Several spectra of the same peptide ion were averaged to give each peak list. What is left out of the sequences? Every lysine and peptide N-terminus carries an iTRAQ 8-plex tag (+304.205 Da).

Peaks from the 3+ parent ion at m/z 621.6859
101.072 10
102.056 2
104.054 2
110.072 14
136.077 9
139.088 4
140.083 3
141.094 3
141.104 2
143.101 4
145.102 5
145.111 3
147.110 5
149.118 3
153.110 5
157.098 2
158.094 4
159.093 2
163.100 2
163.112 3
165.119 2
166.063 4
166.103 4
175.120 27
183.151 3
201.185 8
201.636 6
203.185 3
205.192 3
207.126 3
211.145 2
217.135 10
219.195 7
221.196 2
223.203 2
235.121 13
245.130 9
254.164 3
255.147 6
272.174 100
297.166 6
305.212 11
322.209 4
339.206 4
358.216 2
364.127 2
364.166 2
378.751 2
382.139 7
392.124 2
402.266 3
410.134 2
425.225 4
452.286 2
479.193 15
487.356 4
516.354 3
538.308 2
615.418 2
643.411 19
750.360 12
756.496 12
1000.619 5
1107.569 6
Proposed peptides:
#1 PIQLPFIPHEDPR	99%
Intensity explained: 72%
Fragment annotation:
101.072 → imm Q
102.056 → imm E
110.072 → imm H
158.094 → y1-NH3
175.120 → y1
183.151 → int. LP-CO
207.126 → int. PH-CO
211.145 → int. LP
217.135 → int. PF-CO
235.121 → int. PH
245.130 → int. PF
254.164 → y2-H2O
255.147 → y2-NH3
272.174 → y2
305.212 → cleaved tag
339.206 → int. QLP
358.216 → int. LPF
364.127 → int. HED-H2O
364.166 → int. PHE
382.139 → int. HED
402.266 → b1
452.286 → int. IQLP
479.193 → int. PHED
487.356 → a2
615.418 → a3
643.411 → b3
750.360 → y6
756.496 → b4
1000.619 → b6
1107.569 → y9

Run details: Source organism: Escherichia coli. The data were collected using HCD fragmentation.